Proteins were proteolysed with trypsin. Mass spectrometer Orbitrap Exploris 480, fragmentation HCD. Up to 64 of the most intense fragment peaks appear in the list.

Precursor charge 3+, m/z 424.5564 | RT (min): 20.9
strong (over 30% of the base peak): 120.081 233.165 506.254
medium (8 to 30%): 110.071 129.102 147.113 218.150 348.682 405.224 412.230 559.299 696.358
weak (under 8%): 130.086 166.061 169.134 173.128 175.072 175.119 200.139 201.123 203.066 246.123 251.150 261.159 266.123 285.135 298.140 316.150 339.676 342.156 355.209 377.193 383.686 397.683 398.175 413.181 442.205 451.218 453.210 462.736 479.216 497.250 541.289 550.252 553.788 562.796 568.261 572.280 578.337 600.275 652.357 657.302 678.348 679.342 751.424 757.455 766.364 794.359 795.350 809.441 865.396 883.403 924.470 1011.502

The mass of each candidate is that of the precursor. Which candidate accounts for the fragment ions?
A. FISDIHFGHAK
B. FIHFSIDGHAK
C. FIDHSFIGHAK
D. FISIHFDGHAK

A fits best.

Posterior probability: 99%
Assigned peaks: 147.113 is y1, 218.150 is y2, 355.209 is y3, 412.230 is y4, 559.299 is y5, 696.358 is y6, 348.682 is y6(2+), 809.441 is y7, 405.224 is y7(2+), 924.470 is y8, 462.736 is y8(2+), 1011.502 is y9, 506.254 is y9(2+), 562.796 is y10(2+), 261.159 is b2, 129.102 is y1-18, 130.086 is y1-17, 200.139 is y2-18, 201.123 is y2-17, 497.250 is y9-18(2+), 553.788 is y10-18(2+), 233.165 is a2, 175.072 is int(SD-28), 203.066 is int(SD), 251.150 is int(IH), 266.123 is int(GHA), 285.135 is int(HF), 298.140 is int(ISD-18), 316.150 is int(ISD), 342.156 is int(HFG), 453.210 is int(SDIH), 479.216 is int(HFGH), 110.071 is imm. H, 120.081 is imm. F